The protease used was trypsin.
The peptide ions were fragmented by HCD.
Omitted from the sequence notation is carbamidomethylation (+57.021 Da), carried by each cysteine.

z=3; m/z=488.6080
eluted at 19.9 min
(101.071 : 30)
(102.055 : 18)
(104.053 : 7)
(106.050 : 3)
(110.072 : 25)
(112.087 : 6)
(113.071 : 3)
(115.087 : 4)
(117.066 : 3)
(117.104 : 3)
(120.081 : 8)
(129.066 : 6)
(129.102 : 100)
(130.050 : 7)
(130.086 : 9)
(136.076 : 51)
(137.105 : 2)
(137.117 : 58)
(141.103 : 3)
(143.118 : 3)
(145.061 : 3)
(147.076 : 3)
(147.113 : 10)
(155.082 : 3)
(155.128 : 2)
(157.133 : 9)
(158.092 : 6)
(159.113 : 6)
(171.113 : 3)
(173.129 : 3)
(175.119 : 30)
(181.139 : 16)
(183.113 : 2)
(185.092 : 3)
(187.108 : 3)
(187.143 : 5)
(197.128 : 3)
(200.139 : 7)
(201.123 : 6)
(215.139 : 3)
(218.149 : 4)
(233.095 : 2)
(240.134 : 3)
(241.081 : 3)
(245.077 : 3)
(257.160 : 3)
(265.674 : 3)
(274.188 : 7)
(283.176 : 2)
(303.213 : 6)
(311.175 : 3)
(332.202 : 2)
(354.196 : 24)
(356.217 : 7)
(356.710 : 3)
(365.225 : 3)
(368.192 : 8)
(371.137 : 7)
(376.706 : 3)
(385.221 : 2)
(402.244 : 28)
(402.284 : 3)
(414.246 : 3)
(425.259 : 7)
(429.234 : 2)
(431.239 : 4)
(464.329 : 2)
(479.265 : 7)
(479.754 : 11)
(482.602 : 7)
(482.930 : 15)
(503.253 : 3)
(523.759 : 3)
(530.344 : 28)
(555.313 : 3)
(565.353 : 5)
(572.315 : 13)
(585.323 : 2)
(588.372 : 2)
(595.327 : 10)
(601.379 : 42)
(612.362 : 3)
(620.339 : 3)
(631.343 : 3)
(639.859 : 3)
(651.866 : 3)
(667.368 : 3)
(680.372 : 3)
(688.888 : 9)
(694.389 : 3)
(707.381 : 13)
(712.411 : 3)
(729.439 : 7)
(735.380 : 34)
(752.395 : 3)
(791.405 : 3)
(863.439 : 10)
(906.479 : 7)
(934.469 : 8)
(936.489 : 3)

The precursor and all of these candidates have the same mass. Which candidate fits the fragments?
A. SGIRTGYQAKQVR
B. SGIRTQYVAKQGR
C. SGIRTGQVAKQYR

A, SGIRTGYQAKQVR.

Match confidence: firm, 99%
Fragment assignments: 101.07: imm Q; 112.09: imm R-NH3; 117.07: a2; 136.08: imm Y; 145.06: b2; 158.09: y1-NH3; 175.12: y1; 240.13: b3-H2O; 257.16: y2-NH3; 265.67: y4++; 274.19: y2; 356.71: y6-NH3++; 365.23: y6++; 368.19: b7++; 385.22: y3-NH3; 402.24: y3; 414.25: b4; 482.60: precursor-H2O+++; 482.93: precursor-NH3+++; 530.34: y4; 572.32: b6; 595.33: y10-NH3++; 601.38: y5; 651.87: y11-NH3++; 680.37: y12-NH3++; 688.89: y12++; 707.38: a7; 712.41: y6-NH3; 729.44: y6; 735.38: b7; 863.44: b8; 906.48: a9; 934.47: b9